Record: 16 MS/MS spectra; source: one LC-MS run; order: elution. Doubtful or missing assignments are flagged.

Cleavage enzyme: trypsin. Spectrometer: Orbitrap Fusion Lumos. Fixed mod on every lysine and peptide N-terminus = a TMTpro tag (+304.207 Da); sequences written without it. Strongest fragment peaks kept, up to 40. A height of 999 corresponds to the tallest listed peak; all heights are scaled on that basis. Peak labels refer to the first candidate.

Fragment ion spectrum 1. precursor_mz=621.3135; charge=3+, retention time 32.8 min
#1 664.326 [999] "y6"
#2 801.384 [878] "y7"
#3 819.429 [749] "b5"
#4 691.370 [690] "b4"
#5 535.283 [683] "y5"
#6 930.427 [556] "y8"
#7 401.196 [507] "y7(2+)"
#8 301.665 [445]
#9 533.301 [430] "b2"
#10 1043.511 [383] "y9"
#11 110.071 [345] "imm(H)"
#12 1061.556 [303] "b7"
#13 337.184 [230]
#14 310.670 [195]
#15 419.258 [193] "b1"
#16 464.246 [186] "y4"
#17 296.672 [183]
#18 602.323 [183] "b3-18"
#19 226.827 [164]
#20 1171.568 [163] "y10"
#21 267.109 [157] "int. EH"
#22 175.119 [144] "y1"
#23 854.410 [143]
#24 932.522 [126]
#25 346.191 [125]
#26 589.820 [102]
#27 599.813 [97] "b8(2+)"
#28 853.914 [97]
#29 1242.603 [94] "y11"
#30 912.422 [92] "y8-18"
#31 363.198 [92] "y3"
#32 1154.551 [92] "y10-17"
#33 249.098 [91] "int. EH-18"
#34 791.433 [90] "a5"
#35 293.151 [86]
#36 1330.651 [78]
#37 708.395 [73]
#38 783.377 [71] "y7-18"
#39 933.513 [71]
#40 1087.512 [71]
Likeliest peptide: NNSAQLEHEATTSR
Match probability: 99%

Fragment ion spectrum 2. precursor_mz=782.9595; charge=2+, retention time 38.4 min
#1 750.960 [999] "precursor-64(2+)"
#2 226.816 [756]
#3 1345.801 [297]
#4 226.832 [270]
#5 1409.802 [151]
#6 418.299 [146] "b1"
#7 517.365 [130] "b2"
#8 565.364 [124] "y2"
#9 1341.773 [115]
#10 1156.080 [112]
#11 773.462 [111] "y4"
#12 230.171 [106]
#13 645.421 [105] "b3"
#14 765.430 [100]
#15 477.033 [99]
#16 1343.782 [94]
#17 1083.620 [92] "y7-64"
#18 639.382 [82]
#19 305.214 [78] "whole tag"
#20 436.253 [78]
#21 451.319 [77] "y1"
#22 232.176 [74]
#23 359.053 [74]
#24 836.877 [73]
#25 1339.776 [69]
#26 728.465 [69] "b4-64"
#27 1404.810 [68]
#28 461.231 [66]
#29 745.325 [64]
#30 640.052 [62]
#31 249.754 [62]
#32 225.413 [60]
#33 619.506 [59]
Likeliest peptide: IVQM(+15.99)HANK
Match probability: 90%

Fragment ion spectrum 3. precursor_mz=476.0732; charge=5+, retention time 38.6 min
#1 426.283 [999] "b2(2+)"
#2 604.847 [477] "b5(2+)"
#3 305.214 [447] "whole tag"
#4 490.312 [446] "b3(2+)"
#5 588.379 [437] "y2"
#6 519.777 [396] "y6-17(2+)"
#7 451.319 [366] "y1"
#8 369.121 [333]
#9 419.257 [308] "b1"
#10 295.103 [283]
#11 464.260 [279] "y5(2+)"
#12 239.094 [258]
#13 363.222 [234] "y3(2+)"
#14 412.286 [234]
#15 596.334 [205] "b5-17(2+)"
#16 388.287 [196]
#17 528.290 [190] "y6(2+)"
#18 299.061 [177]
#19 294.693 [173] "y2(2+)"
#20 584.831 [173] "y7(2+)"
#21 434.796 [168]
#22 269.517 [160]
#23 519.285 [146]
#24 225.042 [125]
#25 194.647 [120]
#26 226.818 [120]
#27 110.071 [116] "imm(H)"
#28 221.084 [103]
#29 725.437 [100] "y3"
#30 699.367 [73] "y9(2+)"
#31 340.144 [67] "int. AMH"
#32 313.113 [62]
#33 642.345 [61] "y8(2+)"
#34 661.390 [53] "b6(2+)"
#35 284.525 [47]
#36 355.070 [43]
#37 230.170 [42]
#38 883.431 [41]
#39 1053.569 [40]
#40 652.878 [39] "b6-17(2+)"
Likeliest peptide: NKQNDLQAMHHK
Match probability: 99%

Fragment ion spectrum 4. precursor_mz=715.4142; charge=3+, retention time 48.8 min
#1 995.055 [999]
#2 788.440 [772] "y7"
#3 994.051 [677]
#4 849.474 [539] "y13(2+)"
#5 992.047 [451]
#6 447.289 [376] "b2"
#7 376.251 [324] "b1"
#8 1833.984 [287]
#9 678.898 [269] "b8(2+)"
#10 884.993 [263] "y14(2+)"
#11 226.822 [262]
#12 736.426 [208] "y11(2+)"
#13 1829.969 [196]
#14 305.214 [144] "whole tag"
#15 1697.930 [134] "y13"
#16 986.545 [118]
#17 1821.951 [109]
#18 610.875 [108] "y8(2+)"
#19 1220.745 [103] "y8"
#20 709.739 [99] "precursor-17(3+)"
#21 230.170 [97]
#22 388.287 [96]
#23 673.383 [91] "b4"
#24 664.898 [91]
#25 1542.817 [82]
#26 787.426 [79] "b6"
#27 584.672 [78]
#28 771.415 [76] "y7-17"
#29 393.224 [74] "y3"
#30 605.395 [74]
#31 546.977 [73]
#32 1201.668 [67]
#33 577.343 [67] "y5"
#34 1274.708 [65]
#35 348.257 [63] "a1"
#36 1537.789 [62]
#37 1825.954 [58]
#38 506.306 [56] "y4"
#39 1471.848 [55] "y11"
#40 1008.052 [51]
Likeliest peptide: AAPEGGHKPNALFAR
Match probability: 99%

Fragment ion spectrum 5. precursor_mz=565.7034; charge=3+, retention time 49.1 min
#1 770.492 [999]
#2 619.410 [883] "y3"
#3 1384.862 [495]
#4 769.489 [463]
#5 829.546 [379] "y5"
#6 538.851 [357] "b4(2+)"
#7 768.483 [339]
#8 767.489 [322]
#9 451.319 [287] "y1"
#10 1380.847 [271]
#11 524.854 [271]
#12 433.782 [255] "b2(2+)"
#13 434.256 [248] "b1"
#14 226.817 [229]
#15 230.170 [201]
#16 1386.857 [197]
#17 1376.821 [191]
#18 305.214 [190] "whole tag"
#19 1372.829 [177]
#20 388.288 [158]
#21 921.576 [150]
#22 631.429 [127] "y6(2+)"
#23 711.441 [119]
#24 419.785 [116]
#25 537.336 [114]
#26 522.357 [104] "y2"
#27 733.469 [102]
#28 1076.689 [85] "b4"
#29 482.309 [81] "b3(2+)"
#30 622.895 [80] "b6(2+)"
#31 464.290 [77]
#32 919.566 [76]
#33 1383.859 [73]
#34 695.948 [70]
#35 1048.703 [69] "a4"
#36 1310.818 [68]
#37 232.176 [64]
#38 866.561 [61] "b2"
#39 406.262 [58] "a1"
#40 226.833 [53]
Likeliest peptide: EKPLPAK
Match probability: 99%

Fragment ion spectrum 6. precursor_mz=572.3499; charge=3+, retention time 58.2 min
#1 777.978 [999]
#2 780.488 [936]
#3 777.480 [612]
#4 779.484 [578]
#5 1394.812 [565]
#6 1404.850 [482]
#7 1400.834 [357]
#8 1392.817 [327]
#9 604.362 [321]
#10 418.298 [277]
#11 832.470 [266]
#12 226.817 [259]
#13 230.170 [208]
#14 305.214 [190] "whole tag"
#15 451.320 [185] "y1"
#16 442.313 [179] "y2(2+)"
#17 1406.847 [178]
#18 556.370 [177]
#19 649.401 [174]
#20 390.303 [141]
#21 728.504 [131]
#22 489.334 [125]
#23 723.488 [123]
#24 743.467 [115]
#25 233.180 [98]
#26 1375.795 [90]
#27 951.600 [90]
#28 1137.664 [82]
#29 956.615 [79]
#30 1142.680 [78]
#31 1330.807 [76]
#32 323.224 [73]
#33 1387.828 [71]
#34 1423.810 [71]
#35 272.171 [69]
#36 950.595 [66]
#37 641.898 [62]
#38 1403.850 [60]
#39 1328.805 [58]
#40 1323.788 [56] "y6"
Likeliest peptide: SPPMDKK
Match probability: 75%
Alternative assignments: LYRQWRGK, 5%
Another sequence also explains some of the peaks.

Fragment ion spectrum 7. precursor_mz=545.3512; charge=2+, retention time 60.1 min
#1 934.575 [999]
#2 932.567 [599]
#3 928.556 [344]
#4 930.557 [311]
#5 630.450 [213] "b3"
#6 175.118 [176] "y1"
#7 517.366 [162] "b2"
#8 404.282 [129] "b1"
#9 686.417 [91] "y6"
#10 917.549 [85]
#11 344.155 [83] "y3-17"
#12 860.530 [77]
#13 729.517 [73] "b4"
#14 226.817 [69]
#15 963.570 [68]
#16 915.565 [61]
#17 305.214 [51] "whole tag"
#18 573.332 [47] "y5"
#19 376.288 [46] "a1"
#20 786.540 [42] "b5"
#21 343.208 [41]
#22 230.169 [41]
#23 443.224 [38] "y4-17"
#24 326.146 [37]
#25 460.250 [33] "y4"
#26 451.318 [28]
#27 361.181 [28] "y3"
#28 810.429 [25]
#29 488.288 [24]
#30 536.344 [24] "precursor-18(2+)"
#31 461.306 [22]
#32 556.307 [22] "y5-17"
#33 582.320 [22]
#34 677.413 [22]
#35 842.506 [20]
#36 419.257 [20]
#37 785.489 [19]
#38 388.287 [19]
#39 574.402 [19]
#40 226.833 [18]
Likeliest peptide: VILVGER
Match probability: 99%

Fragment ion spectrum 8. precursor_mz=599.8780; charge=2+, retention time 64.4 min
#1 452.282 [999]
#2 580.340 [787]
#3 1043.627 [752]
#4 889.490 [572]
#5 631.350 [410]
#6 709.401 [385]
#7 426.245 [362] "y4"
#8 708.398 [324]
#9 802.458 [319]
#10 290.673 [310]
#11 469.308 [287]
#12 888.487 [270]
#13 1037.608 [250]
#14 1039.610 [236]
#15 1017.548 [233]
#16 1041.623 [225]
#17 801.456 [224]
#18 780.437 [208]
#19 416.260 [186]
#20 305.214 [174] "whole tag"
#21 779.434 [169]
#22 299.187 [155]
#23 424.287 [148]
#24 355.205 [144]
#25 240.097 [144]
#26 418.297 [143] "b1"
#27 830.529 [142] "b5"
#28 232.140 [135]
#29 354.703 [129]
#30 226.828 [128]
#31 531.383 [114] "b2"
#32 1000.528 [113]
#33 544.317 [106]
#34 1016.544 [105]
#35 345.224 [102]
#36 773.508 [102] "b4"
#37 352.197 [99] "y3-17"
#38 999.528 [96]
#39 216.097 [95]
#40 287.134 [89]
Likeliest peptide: ILIEGPPR
Match probability: 90%
Likely interfering peptide: FQQAQSGLSQALGR (3+, m/z 599.00): y2 232.140, y3 345.224, y4 416.260, y5 544.317, b2 580.340, y6 631.350, b3 708.398, b4 779.434, y8 801.456, y9 888.487, y10 1016.544

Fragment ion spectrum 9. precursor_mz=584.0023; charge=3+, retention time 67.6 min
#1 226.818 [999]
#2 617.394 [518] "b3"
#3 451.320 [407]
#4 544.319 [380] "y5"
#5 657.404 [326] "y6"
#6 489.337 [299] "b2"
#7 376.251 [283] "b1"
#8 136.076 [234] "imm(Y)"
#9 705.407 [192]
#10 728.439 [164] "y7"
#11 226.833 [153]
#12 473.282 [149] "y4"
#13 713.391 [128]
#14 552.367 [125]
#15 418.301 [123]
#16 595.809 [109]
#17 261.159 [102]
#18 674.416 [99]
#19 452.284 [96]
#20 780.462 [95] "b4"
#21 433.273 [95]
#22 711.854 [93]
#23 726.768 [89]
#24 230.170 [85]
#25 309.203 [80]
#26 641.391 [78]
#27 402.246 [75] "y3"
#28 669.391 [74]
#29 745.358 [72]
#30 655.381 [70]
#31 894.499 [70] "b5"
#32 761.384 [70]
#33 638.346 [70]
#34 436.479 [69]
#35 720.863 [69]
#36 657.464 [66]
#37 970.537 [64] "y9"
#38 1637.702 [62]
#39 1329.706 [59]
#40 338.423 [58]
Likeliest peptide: AIQYNQAIAALNR
Match probability: 99%

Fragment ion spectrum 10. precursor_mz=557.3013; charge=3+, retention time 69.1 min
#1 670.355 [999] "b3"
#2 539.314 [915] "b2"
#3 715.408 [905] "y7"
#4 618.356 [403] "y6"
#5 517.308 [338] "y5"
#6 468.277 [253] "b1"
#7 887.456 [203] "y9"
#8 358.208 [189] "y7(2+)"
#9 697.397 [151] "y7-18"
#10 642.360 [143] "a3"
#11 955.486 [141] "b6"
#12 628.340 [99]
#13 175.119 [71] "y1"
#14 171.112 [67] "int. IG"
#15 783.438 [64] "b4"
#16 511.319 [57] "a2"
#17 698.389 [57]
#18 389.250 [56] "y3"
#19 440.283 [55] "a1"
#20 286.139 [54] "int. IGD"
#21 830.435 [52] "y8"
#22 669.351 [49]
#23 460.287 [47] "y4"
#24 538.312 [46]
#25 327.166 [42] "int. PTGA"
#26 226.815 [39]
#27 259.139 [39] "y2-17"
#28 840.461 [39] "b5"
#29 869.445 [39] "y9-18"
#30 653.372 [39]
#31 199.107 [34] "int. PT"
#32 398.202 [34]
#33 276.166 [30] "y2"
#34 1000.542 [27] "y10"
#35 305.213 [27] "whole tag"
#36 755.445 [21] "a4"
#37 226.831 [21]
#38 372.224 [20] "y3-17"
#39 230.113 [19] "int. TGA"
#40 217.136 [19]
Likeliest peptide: YAMIGDPTGALTR
Match probability: 99%

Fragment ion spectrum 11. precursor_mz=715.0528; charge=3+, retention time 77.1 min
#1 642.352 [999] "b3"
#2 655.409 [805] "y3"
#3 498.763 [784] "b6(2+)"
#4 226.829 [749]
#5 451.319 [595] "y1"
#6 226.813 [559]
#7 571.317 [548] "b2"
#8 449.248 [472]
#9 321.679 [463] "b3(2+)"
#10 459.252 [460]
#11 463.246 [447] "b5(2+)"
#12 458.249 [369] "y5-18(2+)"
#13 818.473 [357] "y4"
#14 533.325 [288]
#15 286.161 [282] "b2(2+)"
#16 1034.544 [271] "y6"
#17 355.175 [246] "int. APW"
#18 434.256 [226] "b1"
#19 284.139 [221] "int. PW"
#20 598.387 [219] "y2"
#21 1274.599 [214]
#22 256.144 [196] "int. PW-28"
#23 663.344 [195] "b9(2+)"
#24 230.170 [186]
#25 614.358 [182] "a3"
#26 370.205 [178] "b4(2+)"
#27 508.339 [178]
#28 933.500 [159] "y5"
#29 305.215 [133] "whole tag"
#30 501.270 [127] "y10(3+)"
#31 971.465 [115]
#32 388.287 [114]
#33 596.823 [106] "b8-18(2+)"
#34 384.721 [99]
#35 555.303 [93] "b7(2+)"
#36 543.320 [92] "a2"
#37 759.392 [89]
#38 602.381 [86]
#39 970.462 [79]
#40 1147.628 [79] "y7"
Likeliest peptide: EHAPWALTDYGFK
Match probability: 99%

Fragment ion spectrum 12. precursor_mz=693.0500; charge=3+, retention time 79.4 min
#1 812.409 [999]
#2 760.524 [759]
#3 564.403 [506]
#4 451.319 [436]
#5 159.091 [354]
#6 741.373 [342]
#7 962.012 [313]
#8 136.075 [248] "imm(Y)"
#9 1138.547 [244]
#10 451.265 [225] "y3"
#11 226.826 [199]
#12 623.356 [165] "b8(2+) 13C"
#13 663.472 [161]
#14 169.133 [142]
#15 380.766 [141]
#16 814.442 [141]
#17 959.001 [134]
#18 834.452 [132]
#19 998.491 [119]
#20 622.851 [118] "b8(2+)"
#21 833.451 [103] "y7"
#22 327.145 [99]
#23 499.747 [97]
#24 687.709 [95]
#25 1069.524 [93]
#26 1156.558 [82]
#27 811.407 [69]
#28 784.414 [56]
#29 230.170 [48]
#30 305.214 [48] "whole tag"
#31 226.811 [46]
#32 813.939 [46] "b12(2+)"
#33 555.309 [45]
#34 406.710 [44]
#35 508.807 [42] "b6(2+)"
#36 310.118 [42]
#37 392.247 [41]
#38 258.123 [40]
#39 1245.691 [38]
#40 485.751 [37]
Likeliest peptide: LRELAENNPLGDYLR
Match probability: 60%
Likely interfering peptide: SYGEAWASYPVLK (3+, m/z 693.72): y1 451.319, b2 555.309, y2 564.403, y3 663.472, b4 741.373, y4 760.524, b5 812.409, b6 998.491, b7 1069.524, b8 1156.558

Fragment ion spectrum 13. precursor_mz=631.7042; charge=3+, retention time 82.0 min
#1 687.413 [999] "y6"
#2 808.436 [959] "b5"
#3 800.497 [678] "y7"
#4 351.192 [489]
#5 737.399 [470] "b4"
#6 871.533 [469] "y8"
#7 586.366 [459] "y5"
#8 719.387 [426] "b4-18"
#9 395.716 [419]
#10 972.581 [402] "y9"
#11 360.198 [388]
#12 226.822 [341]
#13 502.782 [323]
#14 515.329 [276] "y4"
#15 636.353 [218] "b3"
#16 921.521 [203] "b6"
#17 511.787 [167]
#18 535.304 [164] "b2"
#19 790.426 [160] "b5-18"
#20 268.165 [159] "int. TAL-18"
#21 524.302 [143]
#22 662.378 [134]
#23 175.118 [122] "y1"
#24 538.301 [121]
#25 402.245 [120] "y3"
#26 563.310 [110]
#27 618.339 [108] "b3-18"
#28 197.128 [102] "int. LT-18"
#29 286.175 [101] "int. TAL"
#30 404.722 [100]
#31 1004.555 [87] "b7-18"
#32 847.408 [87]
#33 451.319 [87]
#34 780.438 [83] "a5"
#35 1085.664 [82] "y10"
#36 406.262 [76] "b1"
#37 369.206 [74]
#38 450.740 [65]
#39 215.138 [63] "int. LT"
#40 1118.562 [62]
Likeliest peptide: TETTALTAITALQVR
Match probability: 99%

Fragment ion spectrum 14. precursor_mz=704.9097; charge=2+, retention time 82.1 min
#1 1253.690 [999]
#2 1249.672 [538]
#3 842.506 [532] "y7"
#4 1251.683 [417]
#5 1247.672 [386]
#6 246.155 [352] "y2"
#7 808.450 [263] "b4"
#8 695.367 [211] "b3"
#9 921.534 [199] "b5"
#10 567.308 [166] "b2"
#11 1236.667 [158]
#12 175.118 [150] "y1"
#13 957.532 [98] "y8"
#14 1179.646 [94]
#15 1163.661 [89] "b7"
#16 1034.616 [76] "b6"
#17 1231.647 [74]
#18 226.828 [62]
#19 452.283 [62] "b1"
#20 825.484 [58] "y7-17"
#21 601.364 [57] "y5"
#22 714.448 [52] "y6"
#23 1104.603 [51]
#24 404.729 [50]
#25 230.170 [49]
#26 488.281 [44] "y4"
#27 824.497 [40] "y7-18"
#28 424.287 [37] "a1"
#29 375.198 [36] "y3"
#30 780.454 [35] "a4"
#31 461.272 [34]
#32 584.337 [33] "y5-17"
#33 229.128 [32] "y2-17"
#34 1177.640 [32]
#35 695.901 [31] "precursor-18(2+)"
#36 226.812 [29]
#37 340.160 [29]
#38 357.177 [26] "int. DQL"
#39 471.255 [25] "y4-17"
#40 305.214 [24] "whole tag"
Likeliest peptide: FDQLLLEAR
Match probability: 99%

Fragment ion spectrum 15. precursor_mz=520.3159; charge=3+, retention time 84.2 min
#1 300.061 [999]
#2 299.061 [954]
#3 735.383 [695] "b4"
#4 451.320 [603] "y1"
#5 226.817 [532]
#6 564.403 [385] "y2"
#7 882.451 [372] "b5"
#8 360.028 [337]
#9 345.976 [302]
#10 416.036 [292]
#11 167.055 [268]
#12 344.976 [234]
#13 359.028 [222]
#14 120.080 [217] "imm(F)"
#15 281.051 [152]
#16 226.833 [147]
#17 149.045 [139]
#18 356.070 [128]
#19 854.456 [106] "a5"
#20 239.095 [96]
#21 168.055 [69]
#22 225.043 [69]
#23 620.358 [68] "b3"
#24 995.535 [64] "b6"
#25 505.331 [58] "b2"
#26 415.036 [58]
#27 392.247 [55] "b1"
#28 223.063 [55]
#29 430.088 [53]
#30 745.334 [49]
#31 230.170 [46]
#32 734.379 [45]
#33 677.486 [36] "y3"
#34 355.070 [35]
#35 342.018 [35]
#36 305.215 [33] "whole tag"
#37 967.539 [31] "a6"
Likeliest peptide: SLDDFLIK
Match probability: 99%

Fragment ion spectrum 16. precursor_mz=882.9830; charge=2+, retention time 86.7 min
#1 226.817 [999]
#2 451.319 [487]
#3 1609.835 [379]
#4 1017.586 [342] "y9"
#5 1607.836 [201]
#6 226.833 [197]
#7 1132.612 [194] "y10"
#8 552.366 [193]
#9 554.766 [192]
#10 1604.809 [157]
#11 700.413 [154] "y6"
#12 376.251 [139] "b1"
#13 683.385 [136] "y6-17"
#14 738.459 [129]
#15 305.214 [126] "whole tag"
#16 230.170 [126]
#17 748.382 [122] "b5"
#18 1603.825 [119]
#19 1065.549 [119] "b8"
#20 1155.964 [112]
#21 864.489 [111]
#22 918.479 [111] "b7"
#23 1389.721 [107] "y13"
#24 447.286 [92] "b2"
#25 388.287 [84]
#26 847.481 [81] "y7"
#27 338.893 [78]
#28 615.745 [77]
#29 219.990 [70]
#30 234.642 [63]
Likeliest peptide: AAADDGLFPPIFAR
Match probability: 90%